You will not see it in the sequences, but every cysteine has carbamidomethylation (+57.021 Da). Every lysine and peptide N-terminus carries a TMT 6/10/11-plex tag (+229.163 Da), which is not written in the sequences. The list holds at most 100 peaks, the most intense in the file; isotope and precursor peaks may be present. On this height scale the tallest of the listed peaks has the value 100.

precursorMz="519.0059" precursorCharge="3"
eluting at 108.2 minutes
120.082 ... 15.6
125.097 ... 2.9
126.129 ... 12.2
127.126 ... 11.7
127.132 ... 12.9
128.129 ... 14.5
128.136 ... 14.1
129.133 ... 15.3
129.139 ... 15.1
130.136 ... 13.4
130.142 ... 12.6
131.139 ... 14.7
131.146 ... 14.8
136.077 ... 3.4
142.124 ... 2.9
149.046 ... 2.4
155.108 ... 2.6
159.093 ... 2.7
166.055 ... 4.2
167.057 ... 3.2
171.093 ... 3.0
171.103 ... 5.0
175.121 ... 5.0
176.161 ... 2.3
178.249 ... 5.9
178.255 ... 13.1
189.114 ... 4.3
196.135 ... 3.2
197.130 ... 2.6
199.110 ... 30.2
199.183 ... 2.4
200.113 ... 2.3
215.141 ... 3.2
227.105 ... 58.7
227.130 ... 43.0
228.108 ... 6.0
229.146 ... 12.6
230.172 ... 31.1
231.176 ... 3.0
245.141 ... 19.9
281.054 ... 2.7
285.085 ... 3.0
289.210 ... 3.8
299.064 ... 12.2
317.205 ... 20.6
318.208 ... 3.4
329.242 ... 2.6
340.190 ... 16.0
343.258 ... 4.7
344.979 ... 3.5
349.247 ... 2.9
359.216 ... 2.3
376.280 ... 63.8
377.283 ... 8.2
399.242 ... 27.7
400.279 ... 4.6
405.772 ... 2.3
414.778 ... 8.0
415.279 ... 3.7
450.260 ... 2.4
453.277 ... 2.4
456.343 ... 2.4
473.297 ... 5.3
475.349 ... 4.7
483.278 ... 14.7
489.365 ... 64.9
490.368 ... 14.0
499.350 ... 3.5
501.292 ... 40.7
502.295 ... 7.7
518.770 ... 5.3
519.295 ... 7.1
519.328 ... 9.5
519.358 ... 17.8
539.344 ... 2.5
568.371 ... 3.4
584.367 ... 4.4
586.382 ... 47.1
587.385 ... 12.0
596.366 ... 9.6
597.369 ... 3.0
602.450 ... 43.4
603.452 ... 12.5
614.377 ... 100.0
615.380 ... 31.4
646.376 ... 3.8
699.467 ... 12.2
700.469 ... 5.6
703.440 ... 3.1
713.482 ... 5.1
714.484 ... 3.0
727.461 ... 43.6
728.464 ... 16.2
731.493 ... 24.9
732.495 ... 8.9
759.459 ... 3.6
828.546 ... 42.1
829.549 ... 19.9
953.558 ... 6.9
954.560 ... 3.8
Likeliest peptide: SPSLIPEILK [0.99]
Elemental formula: C67[13C]8H129N13[15N]2O19
Mass error: +10.3 ppm
Intensity explained: 77%
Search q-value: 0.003
Species: Desulfitobacterium hafniense
Observed mass: 1553.996 Da
Peak assignments: 126.129 reporter, 127.126 reporter, 127.132 reporter, 128.129 reporter, 128.136 reporter, 129.133 reporter, 129.139 reporter, 130.136 reporter, 130.142 reporter, 131.139 reporter, 131.146 reporter, 199.110 PE-CO internal, 200.113 PE-CO internal M+1, 227.105 PE internal, 228.108 PE internal M+1, 230.172 tag ion, 231.176 tag ion M+1, 289.210 a(1), 317.205 b(1), 318.208 b(1) M+1, 340.190 IPE internal, 376.280 y(1), 377.283 y(1) M+1, 405.772 y(5)-H2O++, 414.778 y(5)++, 415.279 y(5)++ M+1, 453.277 LIPE internal, 473.297 a(3), 483.278 b(3)-H2O, 489.365 y(2), 490.368 y(2) M+1, 501.292 b(3), 502.295 b(3) M+1, 586.382 a(4), 587.385 a(4) M+1, 596.366 b(4)-H2O, 597.369 b(4)-H2O M+1, 602.450 y(3), 603.452 y(3) M+1, 614.377 b(4), 615.380 b(4) M+1, 699.467 a(5), 700.469 a(5) M+1, 713.482 y(4)-H2O, 714.484 y(4)-H2O M+1, 727.461 b(5), 728.464 b(5) M+1, 731.493 y(4), 732.495 y(4) M+1, 828.546 y(5), 829.549 y(5) M+1, 953.558 b(7), 954.560 b(7) M+1

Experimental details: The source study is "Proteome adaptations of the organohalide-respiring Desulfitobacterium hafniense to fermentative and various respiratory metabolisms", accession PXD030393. Sample origin: Desulfitobacterium hafniense DCB-2. Sample conditions: strain: DCB-2; material: cells; extract: OFF-Gel peptide fraction; fraction: 07. The digesting enzyme was trypsin. Instrument = Orbitrap Fusion Lumos; fragmentation = HCD.